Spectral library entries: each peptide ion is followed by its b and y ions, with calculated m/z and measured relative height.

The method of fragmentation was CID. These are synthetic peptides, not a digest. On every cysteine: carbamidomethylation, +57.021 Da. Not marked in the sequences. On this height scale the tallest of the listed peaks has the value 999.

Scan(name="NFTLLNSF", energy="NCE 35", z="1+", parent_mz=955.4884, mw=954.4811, peaks=[(363.166,90,"b3"),(367.161,40,"y3"),(476.250,240,"b4"),(480.245,140,"y4"),(589.334,699,"b5"),(593.329,200,"y5"),(694.377,230,"y6"),(703.377,440,"b6"),(790.409,999,"b7"),(841.445,60,"y7")])

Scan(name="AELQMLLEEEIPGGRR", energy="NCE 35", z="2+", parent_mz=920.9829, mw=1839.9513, peaks=[(314.171,30,"b3"),(442.230,30,"b4"),(445.263,30,"y4"),(457.246,20,"y8^2"),(542.316,170,"y5"),(573.270,60,"b5"),(578.309,30,"y10^2"),(634.852,30,"y11^2"),(655.400,200,"y6"),(686.354,80,"b6"),(700.372,100,"y12^2"),(764.401,40,"y13^2"),(784.442,130,"y7"),(799.438,90,"b7"),(820.943,999,"y14^2"),(833.927,20,"b15^2"),(885.464,40,"y15^2"),(913.485,170,"y8"),(928.481,60,"b8"),(1042.528,50,"y9"),(1057.523,80,"b9"),(1155.612,50,"y10"),(1186.566,100,"b10"),(1268.696,30,"y11"),(1299.650,30,"b11"),(1399.736,40,"y12"),(1510.746,10,"b14"),(1666.847,90,"b15")])

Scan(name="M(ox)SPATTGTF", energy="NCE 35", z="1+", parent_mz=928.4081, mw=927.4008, peaks=[(403.165,70,"b4"),(425.203,20,"y4"),(504.212,90,"b5"),(526.251,80,"y5"),(605.260,110,"b6"),(662.281,40,"b7"),(694.341,999,"y7"),(763.329,250,"b8"),(781.373,10,"y8")])

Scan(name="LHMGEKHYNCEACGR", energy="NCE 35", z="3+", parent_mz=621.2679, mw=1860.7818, peaks=[(251.150,160,"b2"),(382.191,70,"b3"),(392.171,10,"y3"),(463.208,40,"y4"),(498.740,20,"b8^2"),(515.197,20,"y8^2"),(555.761,30,"b9^2"),(568.255,40,"b5"),(583.727,430,"y9^2"),(592.251,40,"y5"),(647.774,80,"y10^2"),(696.350,30,"b6"),(700.298,20,"b11^2"),(712.296,20,"y11^2"),(740.806,260,"y12^2"),(752.281,50,"y6"),(806.327,999,"y13^2"),(815.832,30,"b13^2"),(866.324,60,"y7"),(874.856,20,"y14^2"),(1029.388,40,"y8"),(1166.447,30,"y9")])

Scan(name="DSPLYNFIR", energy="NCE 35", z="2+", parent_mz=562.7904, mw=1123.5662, peaks=[(175.119,20,"y1"),(288.203,30,"y2"),(413.203,30,"b4"),(435.271,70,"y3"),(461.761,999,"y7^2"),(505.277,50,"y8^2"),(549.314,100,"y4"),(576.266,30,"b5"),(690.309,20,"b6"),(712.378,140,"y5"),(825.462,20,"y6"),(837.378,10,"b7"),(922.515,50,"y7"),(950.462,20,"b8")])

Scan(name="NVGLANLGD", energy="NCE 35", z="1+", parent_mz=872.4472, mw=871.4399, peaks=[(384.224,32,"b4"),(418.193,48,"y4"),(455.261,113,"b5"),(489.230,145,"y5"),(569.304,129,"b6"),(602.314,64,"y6"),(659.336,483,"y7"),(682.388,999,"b7"),(739.410,193,"b8"),(758.404,113,"y8")])